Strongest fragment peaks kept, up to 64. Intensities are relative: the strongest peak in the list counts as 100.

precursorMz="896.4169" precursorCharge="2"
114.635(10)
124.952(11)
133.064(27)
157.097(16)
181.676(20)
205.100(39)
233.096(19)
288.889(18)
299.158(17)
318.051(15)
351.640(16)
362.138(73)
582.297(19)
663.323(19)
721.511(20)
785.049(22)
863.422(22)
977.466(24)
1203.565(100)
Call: TMEINPENSIMDELR 0.90
Formula: C73H122N20O28S2
Theoretical neutral mass: 1790.8179 Da
Mass error: +0.8 ppm
Matched intensity: 58%
Cleavages seen: 6 of 14
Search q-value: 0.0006
Neutral mass: 1790.819 Da
Order not shown by the fragments: T1-M2, I4-N5, P6-E7, S9-I10, M11-R15
Annotation:
y5 663.323
y7 863.422
y8 977.466
y10 1203.565
b2 233.096
b3 362.138
a2 205.100

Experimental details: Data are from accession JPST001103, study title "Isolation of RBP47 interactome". Derived from Arabidopsis thaliana. The study asks whether the stress granule protein TSN acts as a scaffold for stress granule composition in Arabidopsis. GFP-RBP47 protein complexes were immunoprecipitated from leaves of wild-type and tsn1 tsn2 double knockout plants under normal (23°C) or heat stress (39°C, 60 min) conditions. Free-GFP plants were the control, with two biological replicates. Experimental condition: material: leaf; extract: anti-GFP immunoprecipitate, on-bead tryptic digest. Digestion protease: trypsin. Instrument = LTQ Orbitrap.